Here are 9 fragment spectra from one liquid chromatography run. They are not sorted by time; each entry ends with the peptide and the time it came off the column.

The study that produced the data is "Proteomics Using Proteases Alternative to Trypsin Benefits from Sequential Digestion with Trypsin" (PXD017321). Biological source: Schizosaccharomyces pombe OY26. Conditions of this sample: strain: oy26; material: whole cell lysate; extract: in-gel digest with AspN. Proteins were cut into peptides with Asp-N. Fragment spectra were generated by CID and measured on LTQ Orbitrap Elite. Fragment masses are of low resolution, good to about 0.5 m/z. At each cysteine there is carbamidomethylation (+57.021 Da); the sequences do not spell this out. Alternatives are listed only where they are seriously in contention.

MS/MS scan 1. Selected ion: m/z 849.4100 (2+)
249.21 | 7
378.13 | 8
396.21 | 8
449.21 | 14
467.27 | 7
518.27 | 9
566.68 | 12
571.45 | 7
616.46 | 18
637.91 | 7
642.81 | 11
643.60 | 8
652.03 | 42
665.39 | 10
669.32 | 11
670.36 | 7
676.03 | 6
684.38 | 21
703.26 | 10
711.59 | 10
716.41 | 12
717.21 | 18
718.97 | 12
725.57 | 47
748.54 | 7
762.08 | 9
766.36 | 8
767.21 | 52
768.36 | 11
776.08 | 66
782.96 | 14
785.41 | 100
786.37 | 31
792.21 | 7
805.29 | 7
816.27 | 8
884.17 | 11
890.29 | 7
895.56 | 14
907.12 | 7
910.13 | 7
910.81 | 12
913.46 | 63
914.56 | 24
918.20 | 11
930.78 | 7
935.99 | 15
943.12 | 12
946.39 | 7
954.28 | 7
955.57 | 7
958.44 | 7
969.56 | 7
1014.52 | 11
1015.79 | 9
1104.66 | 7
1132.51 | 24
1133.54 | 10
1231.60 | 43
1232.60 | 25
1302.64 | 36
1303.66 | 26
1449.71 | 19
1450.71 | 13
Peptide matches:
  DQGNRITPSYVAFTE: 0.99
Identified fragments: b7+ 785.41; b14++ 776.08; y8+ 913.46; b13++ 725.57; b11+ 1231.60; b12++ 652.03; b12+ 1302.64; b7+ isotope 786.37; b12+ isotope 1303.66; b11+ isotope 1232.60; y8+ isotope 914.56; b10+ 1132.51; b6+ 684.38; b13+ 1449.71; b11++ 616.46; y4-H2O+ 449.21; y14-H2O++ 782.96; b13+ isotope 1450.71; y13-H2O++ 718.97; y11++ or b12-H2O++ 642.81; y9+ 1014.52; b10+ isotope 1133.54; y3-H2O+ 378.13; y7+ 816.27; y3+ 396.21; y4+ 467.27; y2+ 249.21; b9+ 969.56; b5+ 571.45
Retention time: 89.9 min

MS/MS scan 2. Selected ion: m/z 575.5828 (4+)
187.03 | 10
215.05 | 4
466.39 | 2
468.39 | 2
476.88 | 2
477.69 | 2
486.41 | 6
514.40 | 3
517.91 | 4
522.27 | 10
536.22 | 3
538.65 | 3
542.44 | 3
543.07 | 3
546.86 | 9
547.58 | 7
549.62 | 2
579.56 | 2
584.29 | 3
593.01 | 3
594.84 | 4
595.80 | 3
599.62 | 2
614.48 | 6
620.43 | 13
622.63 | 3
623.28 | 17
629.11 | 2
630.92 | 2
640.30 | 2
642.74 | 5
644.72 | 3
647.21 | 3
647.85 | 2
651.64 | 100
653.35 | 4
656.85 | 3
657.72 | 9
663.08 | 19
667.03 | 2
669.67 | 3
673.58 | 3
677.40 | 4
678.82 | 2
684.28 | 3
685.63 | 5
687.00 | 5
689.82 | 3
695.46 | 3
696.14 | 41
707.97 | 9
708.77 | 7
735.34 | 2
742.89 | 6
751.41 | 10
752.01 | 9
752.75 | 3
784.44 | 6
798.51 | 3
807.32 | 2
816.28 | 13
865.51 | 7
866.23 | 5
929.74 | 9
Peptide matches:
  DVVKKVESLGSNSGATRARIVI: 0.99
Identified fragments: y13++ 651.64; y20+++ 696.14; y19+++ 663.08; y12++ 623.28; y16++ 816.28; y15++ 751.41; y10++ 522.27; a2+ 187.03; y14++ 707.97; y18++ 929.74; b2+ 215.05; b7+ 798.51
Retention time: 71.5 min

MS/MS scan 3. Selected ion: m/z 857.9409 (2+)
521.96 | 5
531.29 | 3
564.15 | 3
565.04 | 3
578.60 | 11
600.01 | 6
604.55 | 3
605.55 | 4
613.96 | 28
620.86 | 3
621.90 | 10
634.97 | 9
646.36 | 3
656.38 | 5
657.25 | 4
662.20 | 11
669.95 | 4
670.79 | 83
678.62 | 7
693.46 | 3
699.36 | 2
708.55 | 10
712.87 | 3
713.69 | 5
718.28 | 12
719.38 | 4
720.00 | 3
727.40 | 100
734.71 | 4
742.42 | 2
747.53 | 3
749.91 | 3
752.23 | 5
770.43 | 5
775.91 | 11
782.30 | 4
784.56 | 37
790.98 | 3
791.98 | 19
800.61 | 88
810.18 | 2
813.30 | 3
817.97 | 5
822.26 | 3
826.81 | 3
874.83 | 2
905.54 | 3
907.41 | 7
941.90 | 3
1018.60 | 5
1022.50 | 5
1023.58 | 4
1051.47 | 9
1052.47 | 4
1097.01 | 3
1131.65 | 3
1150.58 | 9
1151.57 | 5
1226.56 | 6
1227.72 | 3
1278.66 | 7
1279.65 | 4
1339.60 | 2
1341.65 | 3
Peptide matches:
  DPSHKVSRDYGVLIE: 0.99
Identified fragments: y14++ 800.61; b14++ 784.56; b11++ 621.90; y12++ 708.55; y10+ 1150.58; y9+ 1051.47; y11+ 1278.66; b8+ 907.41; b9+ 1022.50; y10+ isotope 1151.57; y9+ isotope 1052.47; y11+ isotope 1279.65; b9+ isotope 1023.58; b6-H2O+ 646.36; b12+ 1341.65; y6+ 693.46
Retention time: 60.6 min

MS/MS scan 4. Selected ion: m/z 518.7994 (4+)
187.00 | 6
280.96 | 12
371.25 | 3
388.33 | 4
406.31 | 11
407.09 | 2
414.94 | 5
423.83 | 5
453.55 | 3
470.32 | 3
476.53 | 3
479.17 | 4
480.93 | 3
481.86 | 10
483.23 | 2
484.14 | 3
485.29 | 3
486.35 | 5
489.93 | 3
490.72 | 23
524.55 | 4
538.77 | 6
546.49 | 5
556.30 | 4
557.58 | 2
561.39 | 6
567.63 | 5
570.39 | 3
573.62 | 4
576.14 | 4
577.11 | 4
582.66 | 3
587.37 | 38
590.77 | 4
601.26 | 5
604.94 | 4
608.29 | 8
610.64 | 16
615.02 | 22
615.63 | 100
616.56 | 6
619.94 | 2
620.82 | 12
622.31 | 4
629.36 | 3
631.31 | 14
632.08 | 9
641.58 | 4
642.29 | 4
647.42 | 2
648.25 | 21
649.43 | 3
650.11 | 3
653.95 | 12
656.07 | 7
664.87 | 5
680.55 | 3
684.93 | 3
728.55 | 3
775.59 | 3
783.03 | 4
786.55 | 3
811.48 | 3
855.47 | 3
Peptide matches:
  DVLRYKADDGKPLVEKIL: 0.99
Identified fragments: b11++ 631.31; y7++ 406.31; y5+ 601.26; y7+ 811.48; b5-H2O+ 629.36; b6+ 775.59; b5+ 647.42
Retention time: 78.2 min

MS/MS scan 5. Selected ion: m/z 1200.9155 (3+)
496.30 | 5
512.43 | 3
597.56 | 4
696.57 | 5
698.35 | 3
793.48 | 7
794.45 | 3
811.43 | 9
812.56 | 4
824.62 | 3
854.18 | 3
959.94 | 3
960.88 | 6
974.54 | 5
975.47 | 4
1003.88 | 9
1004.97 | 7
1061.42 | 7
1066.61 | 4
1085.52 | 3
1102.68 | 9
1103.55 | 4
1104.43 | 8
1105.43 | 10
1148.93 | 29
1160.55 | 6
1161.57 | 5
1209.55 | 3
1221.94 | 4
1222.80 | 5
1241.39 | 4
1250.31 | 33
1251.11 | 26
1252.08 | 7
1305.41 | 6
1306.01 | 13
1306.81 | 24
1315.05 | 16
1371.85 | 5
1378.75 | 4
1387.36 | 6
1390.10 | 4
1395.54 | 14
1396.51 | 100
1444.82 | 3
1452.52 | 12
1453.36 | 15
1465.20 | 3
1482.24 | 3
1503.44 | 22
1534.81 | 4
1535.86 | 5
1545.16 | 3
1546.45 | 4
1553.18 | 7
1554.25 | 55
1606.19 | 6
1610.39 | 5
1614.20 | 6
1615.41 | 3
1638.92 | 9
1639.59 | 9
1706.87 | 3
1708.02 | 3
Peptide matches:
  DPIGITTLYQGFSSDSPDTAYFASELKALHPVC: 0.99
Identified fragments: y23++ 1250.31; b12+ 1306.81; b27++ 1453.36; y25++ 1395.54; y24-NH3++ 1306.01; y26++ 1452.52; y18++ 1003.88; b10+ 1102.68; b8+ 811.43; b8-H2O+ 793.48; y12+ 1371.85; y6+ 696.57; b5+ 496.30; b9+ 974.54; y22++ 1221.94; b6+ 597.56; y9+ 1066.61; y13+ 1534.81; b8+ isotope 812.56; b10+ isotope 1103.55; y15++ 854.18; y15+ isotope 1708.02; b8-H2O+ isotope 794.45; y7+ 824.62; y15+ 1706.87; b7+ 698.35; y4+ 512.43
Retention time: 131.7 min

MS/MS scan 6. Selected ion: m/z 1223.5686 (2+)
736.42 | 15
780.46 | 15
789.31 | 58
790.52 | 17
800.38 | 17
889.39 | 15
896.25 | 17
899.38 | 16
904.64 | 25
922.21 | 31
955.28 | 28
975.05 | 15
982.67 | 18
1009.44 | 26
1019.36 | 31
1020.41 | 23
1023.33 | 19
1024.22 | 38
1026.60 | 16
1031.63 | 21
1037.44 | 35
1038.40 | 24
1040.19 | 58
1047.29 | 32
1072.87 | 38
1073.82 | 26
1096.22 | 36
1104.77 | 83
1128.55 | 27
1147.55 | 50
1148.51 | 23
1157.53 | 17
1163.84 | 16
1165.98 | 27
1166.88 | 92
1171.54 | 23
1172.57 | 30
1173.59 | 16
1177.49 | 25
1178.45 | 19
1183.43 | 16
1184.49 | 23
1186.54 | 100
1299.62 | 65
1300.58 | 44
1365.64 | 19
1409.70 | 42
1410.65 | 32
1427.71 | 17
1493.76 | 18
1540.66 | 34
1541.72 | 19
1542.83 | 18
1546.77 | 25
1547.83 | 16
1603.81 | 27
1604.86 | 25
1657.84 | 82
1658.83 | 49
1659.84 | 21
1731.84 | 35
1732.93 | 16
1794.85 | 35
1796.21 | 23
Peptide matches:
  DWVGEQGAGHYVKMVHNGIEYG: 0.99
Identified fragments: b20++ 1104.77; b15+ 1657.84; b12+ 1299.62; y7+ 789.31; b19++ 1040.19; y10+ 1147.55; b15+ isotope 1658.83; b12+ isotope 1300.58; y12+ 1409.70; b10+ 1037.44; y16+ 1731.84; b16+ 1794.85; b14-H2O+ 1540.66; y12+ isotope 1410.65; y9+ or b10-H2O+ 1019.36; y14+ 1603.81; y21++ 1165.98; a10+ 1009.44; y14+ isotope 1604.86; y13+ 1546.77; b10+ isotope 1038.40; y10+ isotope 1148.51; b13+ 1427.71; y16+ isotope 1732.93; b11-NH3+ 1183.43; y13+ isotope 1547.83
Retention time: 82.1 min

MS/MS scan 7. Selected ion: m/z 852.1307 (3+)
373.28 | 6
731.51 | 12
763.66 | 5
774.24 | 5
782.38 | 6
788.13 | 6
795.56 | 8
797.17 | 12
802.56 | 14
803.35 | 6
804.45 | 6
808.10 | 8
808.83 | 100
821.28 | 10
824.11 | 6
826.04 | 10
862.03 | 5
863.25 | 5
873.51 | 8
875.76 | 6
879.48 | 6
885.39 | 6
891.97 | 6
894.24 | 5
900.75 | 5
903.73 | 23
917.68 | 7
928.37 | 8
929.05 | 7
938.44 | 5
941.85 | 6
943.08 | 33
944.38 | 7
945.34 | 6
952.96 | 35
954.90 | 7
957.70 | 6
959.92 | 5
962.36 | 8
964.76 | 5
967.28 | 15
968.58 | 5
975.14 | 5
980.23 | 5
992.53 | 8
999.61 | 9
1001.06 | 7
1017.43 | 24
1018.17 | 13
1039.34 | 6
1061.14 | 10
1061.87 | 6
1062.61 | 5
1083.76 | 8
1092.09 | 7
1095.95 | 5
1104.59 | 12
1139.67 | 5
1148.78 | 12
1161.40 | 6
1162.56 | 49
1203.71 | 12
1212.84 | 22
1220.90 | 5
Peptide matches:
  MQIFVKTLTGKTITLEVESSDTI: 0.99
Identified fragments: y22+++ or b22+++ 808.83; b17++ 952.96; b18++ 1017.43; y19++ 1018.17; y15++ 797.17; b20++ 1104.59; b13++ 731.51; y9+ 992.53; y8+ 879.48; b3+ 373.28; y18++ 968.58; b9+ 1062.61
Retention time: 108.8 min

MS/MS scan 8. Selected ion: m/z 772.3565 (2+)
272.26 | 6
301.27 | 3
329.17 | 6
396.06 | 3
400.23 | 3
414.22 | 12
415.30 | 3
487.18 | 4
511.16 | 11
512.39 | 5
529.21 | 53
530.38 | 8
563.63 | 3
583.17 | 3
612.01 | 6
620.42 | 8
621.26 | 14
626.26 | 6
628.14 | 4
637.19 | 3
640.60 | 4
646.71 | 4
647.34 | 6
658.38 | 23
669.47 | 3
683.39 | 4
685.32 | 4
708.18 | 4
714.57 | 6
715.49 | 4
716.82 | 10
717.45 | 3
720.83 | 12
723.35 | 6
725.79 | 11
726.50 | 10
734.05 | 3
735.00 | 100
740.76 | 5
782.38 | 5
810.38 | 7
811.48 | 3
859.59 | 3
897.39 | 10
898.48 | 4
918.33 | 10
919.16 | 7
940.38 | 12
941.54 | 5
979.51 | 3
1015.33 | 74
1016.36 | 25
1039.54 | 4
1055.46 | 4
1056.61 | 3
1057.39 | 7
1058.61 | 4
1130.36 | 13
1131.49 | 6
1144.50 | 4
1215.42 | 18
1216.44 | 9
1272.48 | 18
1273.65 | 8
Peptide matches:
  DLGKDPPSSCSAGPVG: 0.99
Identified fragments: b15++ 735.00; y11+ 1015.33; b5+ 529.21; y11+ isotope 1016.36; y14++ 658.38; b12+ 1215.42; b13+ 1272.48; y12+ 1130.36; b4+ 414.22; b5-H2O+ 511.16; y10+ 918.33; b9+ 897.39; b12+ isotope 1216.44; b13+ isotope 1273.65; b5+ isotope 530.38; b8+ 810.38; b10+ 1057.39; y10+ isotope 919.16; b7+ 723.35; y7+ 647.34; y4+ 329.17; b6+ 626.26; y12+ isotope 1131.49; a8+ 782.38; b11+ 1144.50; b9+ isotope 898.48; y6+ 487.18; b10-H2O+ 1039.54; b4-H2O+ 396.06; b4+ isotope 415.30; y5+ 400.23; b8+ isotope 811.48
Retention time: 60.9 min

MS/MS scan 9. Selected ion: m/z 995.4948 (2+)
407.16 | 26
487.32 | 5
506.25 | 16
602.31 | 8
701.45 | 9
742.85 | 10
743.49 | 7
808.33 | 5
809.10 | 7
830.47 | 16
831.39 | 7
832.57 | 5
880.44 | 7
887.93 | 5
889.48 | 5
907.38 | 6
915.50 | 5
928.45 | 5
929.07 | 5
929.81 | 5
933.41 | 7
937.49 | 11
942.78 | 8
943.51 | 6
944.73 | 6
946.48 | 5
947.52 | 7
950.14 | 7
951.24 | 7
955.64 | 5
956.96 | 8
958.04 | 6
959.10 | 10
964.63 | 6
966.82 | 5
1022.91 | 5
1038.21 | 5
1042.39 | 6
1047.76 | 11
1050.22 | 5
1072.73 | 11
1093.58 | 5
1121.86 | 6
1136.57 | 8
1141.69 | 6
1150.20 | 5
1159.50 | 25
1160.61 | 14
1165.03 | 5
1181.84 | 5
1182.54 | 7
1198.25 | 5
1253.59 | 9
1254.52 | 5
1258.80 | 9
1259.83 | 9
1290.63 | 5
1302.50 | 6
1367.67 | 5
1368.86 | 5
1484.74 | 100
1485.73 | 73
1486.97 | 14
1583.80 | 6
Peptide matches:
  DQYVPEVSELEVDRVNV: 0.99
Identified fragments: y13+ 1484.74; y13+ isotope 1485.73; b3+ 407.16; y10+ 1159.50; y7+ 830.47; b4+ 506.25; b10+ 1160.61; y9+ 1072.73; y13++ 742.85; y6+ 701.45; y11+ 1258.80; y11+ isotope 1259.83; y5+ 602.31; b7+ 831.39; y8+ 943.51; y14+ 1583.80; y10-H2O+ 1141.69; y4+ 487.32; b7+ isotope 832.57
Retention time: 105.7 min